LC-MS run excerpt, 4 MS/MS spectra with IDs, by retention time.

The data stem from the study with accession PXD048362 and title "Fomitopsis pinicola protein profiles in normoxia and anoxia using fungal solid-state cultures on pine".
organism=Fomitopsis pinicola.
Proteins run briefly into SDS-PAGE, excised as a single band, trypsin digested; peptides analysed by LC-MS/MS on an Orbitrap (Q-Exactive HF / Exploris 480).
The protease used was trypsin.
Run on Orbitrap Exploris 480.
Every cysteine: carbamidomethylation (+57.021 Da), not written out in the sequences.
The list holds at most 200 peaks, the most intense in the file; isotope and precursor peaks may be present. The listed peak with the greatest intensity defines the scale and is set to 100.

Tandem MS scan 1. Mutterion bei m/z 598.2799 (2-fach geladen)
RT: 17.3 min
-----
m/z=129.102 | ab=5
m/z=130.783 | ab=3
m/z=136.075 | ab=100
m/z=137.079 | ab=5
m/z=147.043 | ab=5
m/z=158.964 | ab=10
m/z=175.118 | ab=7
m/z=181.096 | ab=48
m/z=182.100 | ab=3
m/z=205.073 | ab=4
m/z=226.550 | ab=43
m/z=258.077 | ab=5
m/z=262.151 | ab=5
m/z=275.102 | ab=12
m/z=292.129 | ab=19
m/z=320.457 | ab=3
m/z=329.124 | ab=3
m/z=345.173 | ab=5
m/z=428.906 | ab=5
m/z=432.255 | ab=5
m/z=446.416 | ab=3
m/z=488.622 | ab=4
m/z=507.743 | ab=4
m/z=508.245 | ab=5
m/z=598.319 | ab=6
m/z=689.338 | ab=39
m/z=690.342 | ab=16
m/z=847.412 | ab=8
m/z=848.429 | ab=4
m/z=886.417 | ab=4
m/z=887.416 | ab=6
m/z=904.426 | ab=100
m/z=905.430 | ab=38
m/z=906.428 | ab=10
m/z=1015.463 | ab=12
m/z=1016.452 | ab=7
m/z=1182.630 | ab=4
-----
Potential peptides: {"YQGGTPCAVSR": "99%"}
From protein: Isocitrate lyase (FOMPIDRAFT_1024615, S8E0X9)
Residues: 369-379
Interpreted peaks: {"175.118": "y1", "262.151": "y2", "432.255": "y4", "689.338": "y6", "345.173": "y6++", "847.412": "y8", "904.426": "y9", "292.129": "b2", "886.417": "y9-H2O", "1015.463": "y10-NH3", "507.743": "y10-H2O++", "275.102": "b2-NH3", "136.075": "immonium Y", "137.079": "immonium Y 13C", "690.342": "y6 13C", "905.430": "y9 13C", "906.428": "y9 13C2"}

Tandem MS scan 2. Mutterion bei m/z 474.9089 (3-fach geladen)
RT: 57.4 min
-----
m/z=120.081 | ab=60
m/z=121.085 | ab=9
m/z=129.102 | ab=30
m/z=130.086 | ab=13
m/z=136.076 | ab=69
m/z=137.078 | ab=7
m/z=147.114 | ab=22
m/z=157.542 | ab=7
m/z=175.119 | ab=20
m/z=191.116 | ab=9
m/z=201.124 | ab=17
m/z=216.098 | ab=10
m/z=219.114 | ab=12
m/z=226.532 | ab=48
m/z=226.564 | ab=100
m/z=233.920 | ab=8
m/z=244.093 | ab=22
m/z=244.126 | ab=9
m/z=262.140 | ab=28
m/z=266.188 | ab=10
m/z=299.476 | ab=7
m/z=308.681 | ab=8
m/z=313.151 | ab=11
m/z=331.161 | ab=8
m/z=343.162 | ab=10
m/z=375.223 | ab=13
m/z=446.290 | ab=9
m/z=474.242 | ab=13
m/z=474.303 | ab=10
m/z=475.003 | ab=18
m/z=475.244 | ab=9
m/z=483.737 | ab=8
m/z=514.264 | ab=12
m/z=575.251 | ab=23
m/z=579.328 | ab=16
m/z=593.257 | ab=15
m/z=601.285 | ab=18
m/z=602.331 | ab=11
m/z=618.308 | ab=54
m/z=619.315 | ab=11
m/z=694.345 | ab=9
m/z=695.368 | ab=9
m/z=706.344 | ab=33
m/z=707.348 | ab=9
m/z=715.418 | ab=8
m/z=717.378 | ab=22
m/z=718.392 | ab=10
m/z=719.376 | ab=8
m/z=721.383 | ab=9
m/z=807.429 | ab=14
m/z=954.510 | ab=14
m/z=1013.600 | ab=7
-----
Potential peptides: {"KDDFSLVNELDK": "99%"}
From protein: Peroxisomal dehydratase (DAEQUDRAFT_733952, A0A165KMG6)
Residues: 37-48
Interpreted peaks: {"147.114": "y1", "262.140": "y2", "375.223": "y3", "618.308": "y5", "717.378": "y6", "244.126": "b2", "593.257": "b5", "706.344": "b6", "129.102": "y1-H2O", "130.086": "y1-NH3", "601.285": "y5-NH3", "575.251": "b5-H2O", "331.161": "a3", "343.162": "internal VNE", "120.081": "immonium F", "121.085": "immonium F 13C", "619.315": "y5 13C", "707.348": "b6 13C"}

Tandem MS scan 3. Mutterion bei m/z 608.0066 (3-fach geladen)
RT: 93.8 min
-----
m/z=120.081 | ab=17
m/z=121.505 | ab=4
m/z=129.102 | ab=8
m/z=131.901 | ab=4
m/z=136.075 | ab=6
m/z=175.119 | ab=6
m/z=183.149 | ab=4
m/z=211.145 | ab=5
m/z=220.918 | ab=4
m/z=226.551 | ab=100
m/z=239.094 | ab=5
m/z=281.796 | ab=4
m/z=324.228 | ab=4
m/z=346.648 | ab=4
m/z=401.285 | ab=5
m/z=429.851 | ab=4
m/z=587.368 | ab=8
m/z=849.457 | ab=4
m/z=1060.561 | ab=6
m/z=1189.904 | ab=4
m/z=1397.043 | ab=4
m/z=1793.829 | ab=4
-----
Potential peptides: {"YKPIIFPNDFWLLR": "90%"}
Interpreted peaks: {"175.119": "y1", "401.285": "y3", "587.368": "y4", "849.457": "y6", "1060.561": "y8", "324.228": "internal PII", "120.081": "immonium F", "136.075": "immonium Y"}

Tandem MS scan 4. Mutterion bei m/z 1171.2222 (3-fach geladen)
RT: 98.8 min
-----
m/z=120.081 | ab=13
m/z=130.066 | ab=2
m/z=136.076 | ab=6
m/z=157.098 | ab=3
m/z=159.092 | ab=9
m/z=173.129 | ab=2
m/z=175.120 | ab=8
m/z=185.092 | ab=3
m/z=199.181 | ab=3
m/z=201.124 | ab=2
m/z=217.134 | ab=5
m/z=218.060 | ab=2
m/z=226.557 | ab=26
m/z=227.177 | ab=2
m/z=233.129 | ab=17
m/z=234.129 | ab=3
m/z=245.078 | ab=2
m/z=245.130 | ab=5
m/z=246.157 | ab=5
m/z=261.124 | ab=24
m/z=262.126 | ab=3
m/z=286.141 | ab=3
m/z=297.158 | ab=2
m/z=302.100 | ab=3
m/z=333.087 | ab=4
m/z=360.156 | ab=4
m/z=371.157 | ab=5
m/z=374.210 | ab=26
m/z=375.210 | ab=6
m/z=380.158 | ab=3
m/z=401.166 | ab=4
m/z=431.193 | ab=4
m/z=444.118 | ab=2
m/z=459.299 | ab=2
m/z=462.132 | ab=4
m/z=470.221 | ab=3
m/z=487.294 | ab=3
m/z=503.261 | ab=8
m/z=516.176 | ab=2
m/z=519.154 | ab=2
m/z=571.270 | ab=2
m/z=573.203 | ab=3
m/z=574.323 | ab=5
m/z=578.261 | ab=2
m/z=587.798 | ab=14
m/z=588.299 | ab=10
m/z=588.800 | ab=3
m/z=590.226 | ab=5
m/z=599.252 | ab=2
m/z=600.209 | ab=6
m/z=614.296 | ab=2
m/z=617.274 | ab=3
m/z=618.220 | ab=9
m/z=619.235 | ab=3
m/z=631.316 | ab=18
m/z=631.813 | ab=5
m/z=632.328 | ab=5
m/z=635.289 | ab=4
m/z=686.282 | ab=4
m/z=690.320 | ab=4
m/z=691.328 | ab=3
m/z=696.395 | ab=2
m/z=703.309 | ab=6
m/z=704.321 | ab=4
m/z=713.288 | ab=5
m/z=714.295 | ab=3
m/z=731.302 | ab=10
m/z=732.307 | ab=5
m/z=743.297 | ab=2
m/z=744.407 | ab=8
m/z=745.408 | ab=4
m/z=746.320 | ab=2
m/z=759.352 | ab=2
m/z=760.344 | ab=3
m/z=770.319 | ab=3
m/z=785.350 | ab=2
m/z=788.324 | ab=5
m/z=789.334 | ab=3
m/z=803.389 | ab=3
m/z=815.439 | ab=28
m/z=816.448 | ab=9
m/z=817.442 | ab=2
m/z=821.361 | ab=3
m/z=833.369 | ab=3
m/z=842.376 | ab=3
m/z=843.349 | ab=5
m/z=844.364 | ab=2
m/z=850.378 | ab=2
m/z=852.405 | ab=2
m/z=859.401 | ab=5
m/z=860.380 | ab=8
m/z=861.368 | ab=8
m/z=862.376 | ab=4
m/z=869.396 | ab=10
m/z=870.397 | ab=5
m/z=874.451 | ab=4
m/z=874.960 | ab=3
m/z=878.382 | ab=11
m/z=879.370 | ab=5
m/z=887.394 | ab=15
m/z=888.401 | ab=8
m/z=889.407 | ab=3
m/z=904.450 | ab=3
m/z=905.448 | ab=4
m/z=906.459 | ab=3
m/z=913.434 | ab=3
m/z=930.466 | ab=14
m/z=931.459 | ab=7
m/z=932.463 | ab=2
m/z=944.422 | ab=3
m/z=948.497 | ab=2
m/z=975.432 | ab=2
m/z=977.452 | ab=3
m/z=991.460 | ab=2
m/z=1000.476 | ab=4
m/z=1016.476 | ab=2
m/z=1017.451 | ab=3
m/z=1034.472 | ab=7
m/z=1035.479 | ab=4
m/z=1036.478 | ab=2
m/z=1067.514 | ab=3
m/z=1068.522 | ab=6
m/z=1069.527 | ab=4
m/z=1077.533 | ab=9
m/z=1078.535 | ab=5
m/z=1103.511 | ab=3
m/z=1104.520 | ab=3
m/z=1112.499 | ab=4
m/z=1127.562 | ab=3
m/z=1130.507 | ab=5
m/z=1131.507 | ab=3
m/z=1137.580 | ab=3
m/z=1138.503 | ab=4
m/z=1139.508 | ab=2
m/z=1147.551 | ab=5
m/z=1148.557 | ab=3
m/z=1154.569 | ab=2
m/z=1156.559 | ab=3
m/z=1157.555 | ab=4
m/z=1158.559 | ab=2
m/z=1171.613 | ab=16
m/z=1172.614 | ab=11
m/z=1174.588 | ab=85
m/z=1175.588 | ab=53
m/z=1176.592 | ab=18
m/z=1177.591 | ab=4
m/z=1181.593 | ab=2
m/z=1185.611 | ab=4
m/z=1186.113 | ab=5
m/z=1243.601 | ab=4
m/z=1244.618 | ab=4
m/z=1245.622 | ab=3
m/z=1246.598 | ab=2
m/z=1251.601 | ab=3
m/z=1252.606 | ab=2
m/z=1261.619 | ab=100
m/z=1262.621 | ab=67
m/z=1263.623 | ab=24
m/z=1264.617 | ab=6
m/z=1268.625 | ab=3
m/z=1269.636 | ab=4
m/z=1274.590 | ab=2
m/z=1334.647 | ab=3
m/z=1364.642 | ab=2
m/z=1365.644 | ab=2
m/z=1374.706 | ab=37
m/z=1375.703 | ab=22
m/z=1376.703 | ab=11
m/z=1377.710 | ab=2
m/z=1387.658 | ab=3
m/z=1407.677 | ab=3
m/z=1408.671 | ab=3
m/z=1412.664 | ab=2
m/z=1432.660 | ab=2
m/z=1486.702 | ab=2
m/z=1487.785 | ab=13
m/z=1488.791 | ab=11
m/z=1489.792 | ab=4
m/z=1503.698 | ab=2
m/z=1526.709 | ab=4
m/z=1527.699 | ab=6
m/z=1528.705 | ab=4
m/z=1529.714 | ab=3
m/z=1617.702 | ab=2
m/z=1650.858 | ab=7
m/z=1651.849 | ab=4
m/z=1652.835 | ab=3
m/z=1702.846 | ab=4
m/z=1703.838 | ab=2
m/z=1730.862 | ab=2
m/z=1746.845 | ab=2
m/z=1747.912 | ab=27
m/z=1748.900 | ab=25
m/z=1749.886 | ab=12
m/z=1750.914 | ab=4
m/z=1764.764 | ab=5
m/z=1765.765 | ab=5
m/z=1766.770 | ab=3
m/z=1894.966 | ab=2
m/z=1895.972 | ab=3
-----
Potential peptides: {"GCDEGVLGVGWGSGTANFPYLISPFDALQEQAR": "99%"}
From protein: beta-glucosidase (FOMPIDRAFT_1131187, S8DS52)
Residues: 606-638
Interpreted peaks: {"175.120": "y1", "246.157": "y2", "374.210": "y3", "503.261": "y4", "631.316": "y5", "744.407": "y6", "815.439": "y7", "930.466": "y8", "1077.533": "y9", "1174.588": "y10", "587.798": "y10++", "1261.619": "y11", "1374.706": "y12", "1487.785": "y13", "1650.858": "y14", "1747.912": "y15", "874.451": "y15++", "1894.966": "y16", "218.060": "b2", "333.087": "b3", "462.132": "b4", "519.154": "b5", "618.220": "b6", "731.302": "b7", "788.324": "b8", "887.394": "b9", "944.422": "b10", "1130.507": "b11", "1617.702": "b17", "1764.764": "b18", "614.296": "y5-NH3", "913.434": "y8-NH3", "1157.555": "y10-NH3", "1243.601": "y11-H2O", "1730.862": "y15-NH3", "1154.569": "y21-NH3++", "444.118": "b4-H2O", "600.209": "b6-H2O", "713.288": "b7-H2O", "770.319": "b8-H2O", "869.396": "b9-H2O", "1112.499": "b11-H2O", "590.226": "a6", "703.309": "a7", "859.401": "a9", "157.098": "internal GV", "173.129": "internal IS-CO", "185.092": "internal SP", "199.181": "internal LI-CO", "201.124": "internal IS", "217.134": "internal FP-CO", "227.177": "internal LI", "233.129": "internal PY-CO", "245.078": "internal DE", "245.130": "internal FP", "261.124": "internal PY", "286.141": "internal EGV", "302.100": "internal DEG", "360.156": "internal PFD", "401.166": "internal DEGV", "431.193": "internal PFDA", "487.294": "internal PYLI", "574.323": "internal PYLIS", "120.081": "immonium F", "136.076": "immonium Y", "159.092": "immonium W", "262.126": "internal PY 13C", "375.210": "y3 13C", "588.299": "y10++ 13C", "588.800": "y10++ 13C2", "714.295": "b7-H2O 13C", "732.307": "b7 13C", "745.408": "y6 13C", "789.334": "b8 13C", "816.448": "y7 13C", "870.397": "b9-H2O 13C", "874.960": "y15++ 13C", "888.401": "b9 13C", "889.407": "b9 13C2", "1078.535": "y9 13C", "1131.507": "b11 13C", "1158.559": "y10-NH3 13C", "1175.588": "y10 13C", "1176.592": "y10 13C2", "1177.591": "y10 13C3", "1262.621": "y11 13C", "1263.623": "y11 13C2", "1264.617": "y11 13C3", "1375.703": "y12 13C", "1376.703": "y12 13C2", "1377.710": "y12 13C3", "1488.791": "y13 13C", "1489.792": "y13 13C2", "1651.849": "y14 13C", "1765.765": "b18 13C", "1766.770": "b18 13C2", "1895.972": "y16 13C"}